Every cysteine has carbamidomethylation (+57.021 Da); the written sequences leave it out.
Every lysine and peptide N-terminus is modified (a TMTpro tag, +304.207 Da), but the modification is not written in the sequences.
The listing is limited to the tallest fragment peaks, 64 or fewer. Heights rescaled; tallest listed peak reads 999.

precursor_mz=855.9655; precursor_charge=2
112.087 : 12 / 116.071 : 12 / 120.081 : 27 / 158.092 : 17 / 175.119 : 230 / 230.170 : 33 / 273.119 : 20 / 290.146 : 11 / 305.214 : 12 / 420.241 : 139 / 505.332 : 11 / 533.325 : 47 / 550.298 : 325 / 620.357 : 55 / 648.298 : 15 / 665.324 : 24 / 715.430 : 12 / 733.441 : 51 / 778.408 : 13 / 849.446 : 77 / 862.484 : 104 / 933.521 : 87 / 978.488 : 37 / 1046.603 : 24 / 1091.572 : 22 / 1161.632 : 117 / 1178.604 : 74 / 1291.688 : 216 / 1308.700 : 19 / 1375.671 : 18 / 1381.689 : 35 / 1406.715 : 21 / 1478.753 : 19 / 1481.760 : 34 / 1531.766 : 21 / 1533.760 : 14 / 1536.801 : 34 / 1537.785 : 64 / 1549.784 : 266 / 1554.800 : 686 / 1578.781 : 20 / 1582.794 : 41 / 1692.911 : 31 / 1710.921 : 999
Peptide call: DISIEALDFIDR, very high
Elemental formula: C70[13C]7H124N16[15N]2O25 | Calculated mass: 1709.9161 Da | Precursor error: +0.2 ppm | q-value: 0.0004 | Source protein: Titin (TTN, A0A9F5I8Y1) | Protein positions: 30767-30778 | Order not shown by the fragments: none
Assignments: 112.087: imm R-NH3, 120.081: imm F, 158.092: y1-NH3, 175.119: y1, 273.119: y2-NH3, 290.146: y2, 305.214: cleaved tag, 420.241: b1, 505.332: a2, 533.325: b2, 550.298: y4, 620.357: b3, 648.298: y5-NH3, 665.324: y5, 715.430: b4-H2O, 733.441: b4, 778.408: y6, 849.446: y7, 862.484: b5, 933.521: b6, 978.488: y8, 1046.603: b7, 1091.572: y9, 1161.632: b8, 1178.604: y10, 1291.688: y11, 1308.700: b9, 1536.801: b11, 1710.921: precursor

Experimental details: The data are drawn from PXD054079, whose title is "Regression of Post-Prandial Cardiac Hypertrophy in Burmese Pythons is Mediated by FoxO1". Sampled organism(s): Python bivittatus. Conditions of this sample: material: heart ventricle tissue; mixed: pooled feeding timepoints (TMT multiplex). Protease for the digest: trypsin. These spectra were measured on Q Exactive HF-X. Charge deconvolution was applied to those fragments whose charge was readable.